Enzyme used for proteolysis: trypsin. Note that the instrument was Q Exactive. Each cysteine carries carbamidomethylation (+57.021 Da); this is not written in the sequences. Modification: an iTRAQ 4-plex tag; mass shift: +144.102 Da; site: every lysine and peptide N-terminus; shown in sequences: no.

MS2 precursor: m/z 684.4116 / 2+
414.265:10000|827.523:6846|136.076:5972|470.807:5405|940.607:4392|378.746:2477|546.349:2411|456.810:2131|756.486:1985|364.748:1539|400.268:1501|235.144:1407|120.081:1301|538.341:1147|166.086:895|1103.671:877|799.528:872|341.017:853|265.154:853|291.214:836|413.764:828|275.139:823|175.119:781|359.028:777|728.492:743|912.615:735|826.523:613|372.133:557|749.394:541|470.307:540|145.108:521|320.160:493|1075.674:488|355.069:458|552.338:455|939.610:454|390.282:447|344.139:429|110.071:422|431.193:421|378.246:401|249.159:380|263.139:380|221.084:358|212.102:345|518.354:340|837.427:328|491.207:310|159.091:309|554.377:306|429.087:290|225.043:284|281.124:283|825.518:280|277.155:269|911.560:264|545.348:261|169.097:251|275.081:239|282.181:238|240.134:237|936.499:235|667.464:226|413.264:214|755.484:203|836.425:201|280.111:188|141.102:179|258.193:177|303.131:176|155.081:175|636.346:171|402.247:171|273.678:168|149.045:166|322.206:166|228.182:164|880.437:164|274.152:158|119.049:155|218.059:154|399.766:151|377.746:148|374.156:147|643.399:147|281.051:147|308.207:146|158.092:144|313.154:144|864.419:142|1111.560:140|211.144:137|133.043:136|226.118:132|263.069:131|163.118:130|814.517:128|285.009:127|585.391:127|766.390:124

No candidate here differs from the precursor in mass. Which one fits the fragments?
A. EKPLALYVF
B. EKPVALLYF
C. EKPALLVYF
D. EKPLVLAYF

A (EKPLALYVF).

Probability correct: 0.99
Peak labels: 414.265 -> b5++, 827.523 -> b5, 136.076 -> Imm-Y, 470.807 -> b6++, 940.607 -> b6, 378.746 -> b4++, 546.349 -> b2, 756.486 -> b4, 235.144 -> int(YV-CO), 120.081 -> Imm-F, 166.086 -> y1, 1103.671 -> b7, 799.528 -> a5, 265.154 -> y2, 728.492 -> a4, 912.615 -> a6, 145.108 -> intact tag, 1075.674 -> a7, 552.338 -> b7++, 249.159 -> int(LY-CO), 263.139 -> int(YV), 518.354 -> a2, 554.377 -> int(KPLA), 277.155 -> int(LY), 282.181 -> int(PLA), 274.152 -> b1, 643.399 -> b3, 211.144 -> int(PL)